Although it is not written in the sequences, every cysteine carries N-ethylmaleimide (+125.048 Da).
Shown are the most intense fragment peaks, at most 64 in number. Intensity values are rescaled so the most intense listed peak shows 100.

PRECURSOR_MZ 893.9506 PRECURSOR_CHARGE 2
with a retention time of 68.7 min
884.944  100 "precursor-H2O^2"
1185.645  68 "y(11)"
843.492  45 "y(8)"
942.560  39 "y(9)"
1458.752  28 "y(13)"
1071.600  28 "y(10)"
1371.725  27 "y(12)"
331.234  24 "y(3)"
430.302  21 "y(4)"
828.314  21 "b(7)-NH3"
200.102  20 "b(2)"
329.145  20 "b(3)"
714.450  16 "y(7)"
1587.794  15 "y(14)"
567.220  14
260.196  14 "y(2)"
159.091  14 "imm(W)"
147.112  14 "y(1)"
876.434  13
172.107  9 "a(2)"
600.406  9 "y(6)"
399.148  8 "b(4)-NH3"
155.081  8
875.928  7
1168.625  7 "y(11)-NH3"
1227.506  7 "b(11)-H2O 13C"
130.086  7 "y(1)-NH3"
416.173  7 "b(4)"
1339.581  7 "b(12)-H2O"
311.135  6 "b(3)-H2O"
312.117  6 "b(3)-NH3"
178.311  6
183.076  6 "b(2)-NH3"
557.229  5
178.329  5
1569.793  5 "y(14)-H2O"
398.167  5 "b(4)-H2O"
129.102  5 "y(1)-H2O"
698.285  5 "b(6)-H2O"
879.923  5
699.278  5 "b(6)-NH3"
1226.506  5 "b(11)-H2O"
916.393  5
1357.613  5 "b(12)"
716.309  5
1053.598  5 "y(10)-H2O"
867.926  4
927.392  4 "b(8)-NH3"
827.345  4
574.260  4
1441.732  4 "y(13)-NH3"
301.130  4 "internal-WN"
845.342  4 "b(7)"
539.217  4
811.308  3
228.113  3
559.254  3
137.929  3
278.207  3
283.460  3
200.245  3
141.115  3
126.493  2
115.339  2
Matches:
* QAESWNEVENGIVAIK 0.99
Modified residues: none | Theoretical neutral mass: 1785.8897 Da | Explained intensity: 85% | Cleavages seen: 13 of 15 | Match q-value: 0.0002 | Order taken from the database: Q1-A2, G11-I12

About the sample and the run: Species in the dataset: Yarrowia lipolytica and Rhodotorula toruloides. Sample details: strain: IFO0880; material: cells; method: label-free data-dependent acquisition, Orbitrap Fusion Lumos. The digestion used trypsin. The peptide ions were fragmented by HCD.